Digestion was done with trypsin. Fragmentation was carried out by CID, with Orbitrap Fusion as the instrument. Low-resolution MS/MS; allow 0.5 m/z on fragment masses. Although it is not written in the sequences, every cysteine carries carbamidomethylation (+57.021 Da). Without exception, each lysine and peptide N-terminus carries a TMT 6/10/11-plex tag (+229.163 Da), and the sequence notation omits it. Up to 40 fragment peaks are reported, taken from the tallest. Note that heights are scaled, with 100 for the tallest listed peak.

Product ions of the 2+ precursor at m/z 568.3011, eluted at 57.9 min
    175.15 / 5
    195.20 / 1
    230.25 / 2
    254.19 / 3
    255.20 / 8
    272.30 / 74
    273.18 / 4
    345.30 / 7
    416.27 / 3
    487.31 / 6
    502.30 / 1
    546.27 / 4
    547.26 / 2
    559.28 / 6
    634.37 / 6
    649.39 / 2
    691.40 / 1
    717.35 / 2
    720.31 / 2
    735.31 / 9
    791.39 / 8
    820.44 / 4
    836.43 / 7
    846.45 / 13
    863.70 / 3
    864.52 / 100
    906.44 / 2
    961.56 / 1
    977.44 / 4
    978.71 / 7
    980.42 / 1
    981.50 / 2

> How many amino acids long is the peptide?
Peptide length = 8 residues.

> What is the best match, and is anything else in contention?
- DAAFTEPR: very high, 99%

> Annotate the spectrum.
- 175.15: y1
- 272.30: y2
- 502.30: y4
- 649.39: y5
- 720.31: y6
- 791.39: y7
- 345.30: b1
- 416.27: b2
- 487.31: b3
- 634.37: b4
- 735.31: b5
- 864.52: b6
- 961.56: b7
- 254.19: y2-H2O
- 255.20: y2-NH3
- 717.35: b5-H2O
- 846.45: b6-H2O
- 836.43: a6
- 559.28: p-H2O++

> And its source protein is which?
Uncharacterized protein (PAPYR_8355, A0ABQ8UFD2), residues 276 to 283 (other genes whose proteins hold it: 1).

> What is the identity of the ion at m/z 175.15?
m/z 175.15 is identified as y1, representing the last residue (R), charge 1+.

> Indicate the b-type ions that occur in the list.
b1, b2, b3, b4, b5, b6 and b7.